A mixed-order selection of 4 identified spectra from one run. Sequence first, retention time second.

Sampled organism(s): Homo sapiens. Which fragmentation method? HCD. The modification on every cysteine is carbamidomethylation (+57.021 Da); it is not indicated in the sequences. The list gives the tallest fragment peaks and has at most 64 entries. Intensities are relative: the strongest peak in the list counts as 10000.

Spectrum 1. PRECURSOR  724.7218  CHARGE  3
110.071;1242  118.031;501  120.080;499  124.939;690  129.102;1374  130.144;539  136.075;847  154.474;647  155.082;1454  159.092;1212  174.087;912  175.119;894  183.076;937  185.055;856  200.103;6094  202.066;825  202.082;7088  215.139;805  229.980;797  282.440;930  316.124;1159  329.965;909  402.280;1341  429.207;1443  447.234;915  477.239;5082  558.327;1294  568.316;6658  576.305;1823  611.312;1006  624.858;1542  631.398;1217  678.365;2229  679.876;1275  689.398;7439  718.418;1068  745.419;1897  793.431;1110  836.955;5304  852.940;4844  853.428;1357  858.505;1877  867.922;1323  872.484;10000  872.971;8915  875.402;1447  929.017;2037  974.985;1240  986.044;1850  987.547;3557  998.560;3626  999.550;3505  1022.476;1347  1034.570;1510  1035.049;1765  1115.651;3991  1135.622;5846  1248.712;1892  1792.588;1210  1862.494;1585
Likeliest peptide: NSNLASVEELKEIDVEVRK
How sure: 99%
Other candidates: none in contention
What each peak is: {"872.484": "y(15)++", "202.082": "b(2)", "836.955": "y(14)++", "1115.651": "y(9)", "987.547": "y(8)", "929.017": "y(16)++", "745.419": "y(6)", "858.505": "y(7)", "986.044": "y(17)++", "429.207": "b(4)", "129.102": "y(1)-H2O", "402.280": "y(3)", "558.327": "y(9)++", "316.124": "b(3)", "793.431": "y(13)++", "174.087": "a(2)", "185.055": "b(2)-NH3"}
Recorded at 46.8 min

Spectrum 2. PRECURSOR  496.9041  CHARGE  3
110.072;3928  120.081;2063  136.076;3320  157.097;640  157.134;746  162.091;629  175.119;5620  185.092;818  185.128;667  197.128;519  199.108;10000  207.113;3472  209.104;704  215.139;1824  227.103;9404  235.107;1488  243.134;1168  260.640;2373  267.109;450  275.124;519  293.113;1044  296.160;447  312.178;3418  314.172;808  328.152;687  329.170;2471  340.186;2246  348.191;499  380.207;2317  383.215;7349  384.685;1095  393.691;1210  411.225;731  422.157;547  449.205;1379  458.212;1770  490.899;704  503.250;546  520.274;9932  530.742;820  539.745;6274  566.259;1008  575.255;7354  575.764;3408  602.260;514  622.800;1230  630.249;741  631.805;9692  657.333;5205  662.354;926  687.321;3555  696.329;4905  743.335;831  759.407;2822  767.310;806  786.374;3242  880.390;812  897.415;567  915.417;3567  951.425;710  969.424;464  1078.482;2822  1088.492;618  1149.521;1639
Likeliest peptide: PELAYEEHHAHR
How sure: 99%
Other candidates: none in contention
What each peak is: {"199.108": "a(2)", "520.274": "y(4)", "631.805": "y(10)++", "227.103": "b(2)", "383.215": "y(3)", "539.745": "y(8)++", "175.119": "y(1)", "657.333": "y(5)", "696.329": "y(11)++", "110.072": "H immonium", "915.417": "y(7)", "687.321": "y(11)-H2O++", "207.113": "internal AY-CO", "312.178": "y(2)", "136.076": "Y immonium", "786.374": "y(6)", "1078.482": "y(8)", "329.170": "y(5)++", "260.640": "y(4)++", "340.186": "b(3)", "215.139": "internal EL-CO", "458.212": "y(7)++", "1149.521": "y(9)", "235.107": "internal AY", "449.205": "y(7)-H2O++", "622.800": "y(10)-H2O++", "393.691": "y(6)++", "243.134": "internal EL", "384.685": "y(6)-H2O++", "293.113": "internal YE", "566.259": "y(9)-H2O++", "530.742": "y(8)-H2O++", "314.172": "internal ELA", "157.134": "internal LA-CO", "411.225": "b(4)", "951.425": "b(8)-H2O", "209.104": "internal HA", "490.899": "p-H2O+++", "185.128": "internal LA", "897.415": "y(7)-H2O", "422.157": "internal YEE", "503.250": "y(4)-NH3", "275.124": "internal HH", "348.191": "internal LAY", "969.424": "b(8)", "267.109": "internal EH", "296.160": "internal ELA-H2O"}
Recorded at 38.9 min

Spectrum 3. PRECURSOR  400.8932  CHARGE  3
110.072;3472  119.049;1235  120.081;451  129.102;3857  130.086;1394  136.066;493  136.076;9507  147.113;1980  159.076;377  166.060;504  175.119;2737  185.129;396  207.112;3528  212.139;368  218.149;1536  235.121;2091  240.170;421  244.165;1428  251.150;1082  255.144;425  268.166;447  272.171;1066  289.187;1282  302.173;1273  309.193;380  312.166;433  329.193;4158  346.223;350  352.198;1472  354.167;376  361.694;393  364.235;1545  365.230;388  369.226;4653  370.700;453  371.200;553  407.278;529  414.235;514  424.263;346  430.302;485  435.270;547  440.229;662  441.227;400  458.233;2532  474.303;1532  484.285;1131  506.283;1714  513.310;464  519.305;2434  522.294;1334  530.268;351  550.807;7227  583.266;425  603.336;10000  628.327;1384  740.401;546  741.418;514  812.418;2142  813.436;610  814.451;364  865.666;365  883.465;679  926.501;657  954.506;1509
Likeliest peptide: YALLHPHPPR
How sure: 99%
Other candidates: none in contention
What each peak is: {"603.336": "y(5)", "136.076": "Y immonium", "369.226": "y(3)", "207.112": "a(2)", "110.072": "H immonium", "175.119": "y(1)", "519.305": "y(9)++", "235.121": "internal HP", "506.283": "y(4)", "364.235": "internal LLH", "352.198": "y(3)-NH3", "302.173": "y(5)++", "251.150": "internal LH", "272.171": "y(2)", "435.270": "internal ALLH", "740.401": "y(6)", "370.700": "y(6)++", "255.144": "y(2)-NH3", "185.129": "internal AL"}
Recorded at 32.6 min

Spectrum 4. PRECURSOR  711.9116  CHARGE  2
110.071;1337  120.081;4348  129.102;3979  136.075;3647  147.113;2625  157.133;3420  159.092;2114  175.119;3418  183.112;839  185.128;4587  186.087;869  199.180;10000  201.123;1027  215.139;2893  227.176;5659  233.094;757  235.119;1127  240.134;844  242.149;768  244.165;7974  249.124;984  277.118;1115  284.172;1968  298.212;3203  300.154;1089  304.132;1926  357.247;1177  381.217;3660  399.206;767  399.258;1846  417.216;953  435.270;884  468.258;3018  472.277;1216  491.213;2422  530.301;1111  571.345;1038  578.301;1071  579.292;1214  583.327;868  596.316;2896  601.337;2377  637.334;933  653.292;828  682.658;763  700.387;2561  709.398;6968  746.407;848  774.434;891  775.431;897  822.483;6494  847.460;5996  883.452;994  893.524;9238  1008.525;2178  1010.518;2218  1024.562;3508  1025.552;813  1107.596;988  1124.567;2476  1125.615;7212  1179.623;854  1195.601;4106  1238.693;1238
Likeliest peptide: ALITMAILQSPHK
How sure: 99%
Other candidates: none in contention
What each peak is: {"199.180": "internal LI-CO", "893.524": "y(8)", "1125.615": "y(10)", "709.398": "y(6)", "822.483": "y(7)", "227.176": "internal LI", "185.128": "b(2)", "129.102": "y(1)-H2O", "1024.562": "y(9)", "157.133": "a(2)", "298.212": "b(3)", "468.258": "y(4)", "596.316": "y(5)", "215.139": "internal IT", "147.113": "y(1)", "601.337": "b(6)", "284.172": "y(2)", "304.132": "internal TMA", "399.258": "b(4)", "110.071": "H immonium", "1238.693": "y(11)", "579.292": "y(5)-NH3", "235.119": "internal PH", "530.301": "b(5)", "578.301": "y(5)-H2O", "1107.596": "y(10)-H2O", "417.216": "internal ITMA", "583.327": "b(6)-H2O", "242.149": "internal LQ", "233.094": "internal TM"}
Recorded at 54.0 min